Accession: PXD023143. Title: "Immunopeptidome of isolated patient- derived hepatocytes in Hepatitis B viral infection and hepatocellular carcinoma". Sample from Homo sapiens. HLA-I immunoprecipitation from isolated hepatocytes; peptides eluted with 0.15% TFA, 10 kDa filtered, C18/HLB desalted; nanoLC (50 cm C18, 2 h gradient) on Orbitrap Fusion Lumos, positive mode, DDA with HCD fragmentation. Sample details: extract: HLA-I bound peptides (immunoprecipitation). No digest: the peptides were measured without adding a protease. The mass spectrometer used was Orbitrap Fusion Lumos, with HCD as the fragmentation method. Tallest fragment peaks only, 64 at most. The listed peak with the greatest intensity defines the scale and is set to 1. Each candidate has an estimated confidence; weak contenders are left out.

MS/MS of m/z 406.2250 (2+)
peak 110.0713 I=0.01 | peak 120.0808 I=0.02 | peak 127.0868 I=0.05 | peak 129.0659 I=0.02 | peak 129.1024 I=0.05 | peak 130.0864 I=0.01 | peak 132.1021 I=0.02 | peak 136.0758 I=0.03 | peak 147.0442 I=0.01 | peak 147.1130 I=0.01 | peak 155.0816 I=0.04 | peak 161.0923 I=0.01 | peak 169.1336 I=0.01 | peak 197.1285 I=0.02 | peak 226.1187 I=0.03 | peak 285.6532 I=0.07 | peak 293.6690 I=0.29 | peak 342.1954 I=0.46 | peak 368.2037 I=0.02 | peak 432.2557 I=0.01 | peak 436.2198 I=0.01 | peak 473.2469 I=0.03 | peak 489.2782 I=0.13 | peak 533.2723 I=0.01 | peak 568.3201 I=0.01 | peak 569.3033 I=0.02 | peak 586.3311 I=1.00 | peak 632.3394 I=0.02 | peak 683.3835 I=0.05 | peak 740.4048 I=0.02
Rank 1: AGPPGGRSL - 0.99
PTMs: none
Formula: C34H58N12O11
Calculated monoisotopic mass: 810.4348 Da
Bonds covered: 6 of 8
Measured neutral mass: 810.435 Da
Stretches of unproven order: G6-S8
Matched peaks:
127.0868	GP-CO internal
129.0659	b2
132.1021	y1
155.0816	GP internal
226.1187	b3
293.6690	y6²⁺
342.1954	y7²⁺
368.2037	PGGR internal
432.2557	y4
489.2782	y5
568.3201	y6-H2O
569.3033	y6-NH3
586.3311	y6
683.3835	y7
740.4048	y8